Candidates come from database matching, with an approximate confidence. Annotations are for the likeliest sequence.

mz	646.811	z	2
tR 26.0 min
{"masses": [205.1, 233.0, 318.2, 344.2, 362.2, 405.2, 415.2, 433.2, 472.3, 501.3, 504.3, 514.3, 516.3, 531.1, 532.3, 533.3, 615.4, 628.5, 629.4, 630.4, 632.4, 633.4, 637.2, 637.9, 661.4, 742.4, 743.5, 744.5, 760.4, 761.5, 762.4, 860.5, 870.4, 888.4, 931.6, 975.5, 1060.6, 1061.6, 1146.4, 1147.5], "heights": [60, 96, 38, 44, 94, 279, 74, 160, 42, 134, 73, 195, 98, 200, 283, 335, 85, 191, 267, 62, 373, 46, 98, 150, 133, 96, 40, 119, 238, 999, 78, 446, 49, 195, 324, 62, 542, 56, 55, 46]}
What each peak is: a2+ 205.1; b2+ 233.0; y3+ 318.2; b3-H2O+ 344.2; b3+ 362.2; y4+ 405.2; b4-H2O+ 415.2; b4+ 433.2; a5+ 504.3; b5-H2O+ 514.3; y5-NH3+ 516.3; y10++ 531.1; b5+ 532.3; y5+ 533.3; y6-NH3+ 615.4; y6+ 632.4; precursor-H2O++ 637.9; b6+ 661.4; b7-H2O+ 742.4; y7-NH3+ 744.5; b7+ 760.4; y7+ 761.5; y7+ isotope 762.4; y8+ 860.5; b8-H2O+ 870.4; b8+ 888.4; y9+ 931.6; b9+ 975.5; y10+ 1060.6; y10+ isotope 1061.6; b11+ 1146.4; b11+ isotope 1147.5
Best candidate: TMEAVEVQSGNK - 99%
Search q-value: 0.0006
Protein match: Aspartate--tRNA ligase (aspS, A0A1M6BWM7)
Residues: 337-348
Observed mass: 1291.607 Da
Residues the ladder does not order: T1-M2, G10-N11

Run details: Proteins were subjected to digestion with trypsin. Precursors were fragmented using CID. Fragment m/z values are accurate only to about 0.5.